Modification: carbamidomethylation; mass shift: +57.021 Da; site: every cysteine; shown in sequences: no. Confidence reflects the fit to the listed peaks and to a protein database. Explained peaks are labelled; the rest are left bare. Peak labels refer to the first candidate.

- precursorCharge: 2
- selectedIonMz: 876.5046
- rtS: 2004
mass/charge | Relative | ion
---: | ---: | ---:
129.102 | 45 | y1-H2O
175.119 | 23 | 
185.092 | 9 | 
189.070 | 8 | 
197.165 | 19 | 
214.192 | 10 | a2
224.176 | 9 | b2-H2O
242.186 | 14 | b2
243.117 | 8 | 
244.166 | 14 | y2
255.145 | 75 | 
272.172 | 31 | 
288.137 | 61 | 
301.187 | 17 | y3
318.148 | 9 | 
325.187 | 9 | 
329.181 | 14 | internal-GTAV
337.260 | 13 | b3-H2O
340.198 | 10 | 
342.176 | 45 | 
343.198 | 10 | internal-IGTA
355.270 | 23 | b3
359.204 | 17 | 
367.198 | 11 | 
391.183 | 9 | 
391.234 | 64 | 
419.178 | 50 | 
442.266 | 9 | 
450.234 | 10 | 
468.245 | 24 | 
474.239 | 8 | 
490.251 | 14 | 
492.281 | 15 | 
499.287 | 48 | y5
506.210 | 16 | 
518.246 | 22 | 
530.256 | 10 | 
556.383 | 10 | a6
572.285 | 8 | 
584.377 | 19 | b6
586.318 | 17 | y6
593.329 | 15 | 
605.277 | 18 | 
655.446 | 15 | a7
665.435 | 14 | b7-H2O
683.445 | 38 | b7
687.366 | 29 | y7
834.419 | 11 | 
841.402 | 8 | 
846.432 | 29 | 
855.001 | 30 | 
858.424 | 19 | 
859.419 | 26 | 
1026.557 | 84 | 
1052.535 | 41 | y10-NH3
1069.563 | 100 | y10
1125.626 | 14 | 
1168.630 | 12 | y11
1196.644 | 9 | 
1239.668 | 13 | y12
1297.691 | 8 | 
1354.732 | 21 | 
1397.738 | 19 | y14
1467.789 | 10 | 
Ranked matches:
- KLIGTAVPQ[Deamidated]RTSPTGPK (70%)
- KLIGTAVPQR[Deamidated]TSPTGPK (30%)
These differ only in where the modification sits.
Taxon: Homo sapiens

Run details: The origin of the sample is Homo sapiens. Recorded for this sample: clinical group: histologically normal; time: adult; material: retina; extract: basic reversed-phase peptide fractionation; method: basic reversed-phase fractionation, LTQ Orbitrap Elite; fraction: 07. Digestion was done with trypsin. MS2 fragmentation method: HCD.